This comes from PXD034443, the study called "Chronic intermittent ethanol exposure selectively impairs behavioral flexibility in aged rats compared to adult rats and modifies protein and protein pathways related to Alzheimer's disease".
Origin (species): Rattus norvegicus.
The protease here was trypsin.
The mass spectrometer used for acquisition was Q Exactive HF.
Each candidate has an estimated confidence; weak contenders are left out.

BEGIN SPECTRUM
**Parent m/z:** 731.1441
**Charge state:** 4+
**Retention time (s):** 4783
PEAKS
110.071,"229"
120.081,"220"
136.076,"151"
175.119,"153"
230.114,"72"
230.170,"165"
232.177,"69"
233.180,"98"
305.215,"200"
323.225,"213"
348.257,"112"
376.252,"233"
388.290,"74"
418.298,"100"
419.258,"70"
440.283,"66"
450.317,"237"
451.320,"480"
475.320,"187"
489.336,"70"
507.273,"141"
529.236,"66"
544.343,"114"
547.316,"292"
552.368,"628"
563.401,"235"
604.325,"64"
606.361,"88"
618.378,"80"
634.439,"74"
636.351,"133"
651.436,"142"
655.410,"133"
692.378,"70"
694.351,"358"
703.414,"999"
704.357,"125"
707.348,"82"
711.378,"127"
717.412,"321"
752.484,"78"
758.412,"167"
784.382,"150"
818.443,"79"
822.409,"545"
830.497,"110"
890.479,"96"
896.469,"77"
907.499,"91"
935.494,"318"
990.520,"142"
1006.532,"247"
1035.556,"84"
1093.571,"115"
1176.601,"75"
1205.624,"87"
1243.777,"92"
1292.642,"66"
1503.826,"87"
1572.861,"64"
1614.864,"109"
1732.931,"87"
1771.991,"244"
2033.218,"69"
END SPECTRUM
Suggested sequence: [TMTpro]-NQM[Oxidation]QIASTLLNYGAETNTVTK[TMTpro] - firm, 99%
Elemental formula: C113[13C]14H211N29[15N]4O42S
Monoisotopic mass: 2920.5461 Da
Error: +0.4 ppm
Share of listed intensity explained: 38%
Fragment assignments:
136.076,Imm-Y
305.215,whole tag
419.258,b1
451.320,y1
547.316,b2
552.368,y2
604.325,y9-NH3++
651.436,y3
694.351,b3
752.484,y4
758.412,b4-CH4SO
822.409,b4
907.499,a5
935.494,b5
1006.532,b6
1093.571,b7
1176.601,b8-H2O
1614.864,y12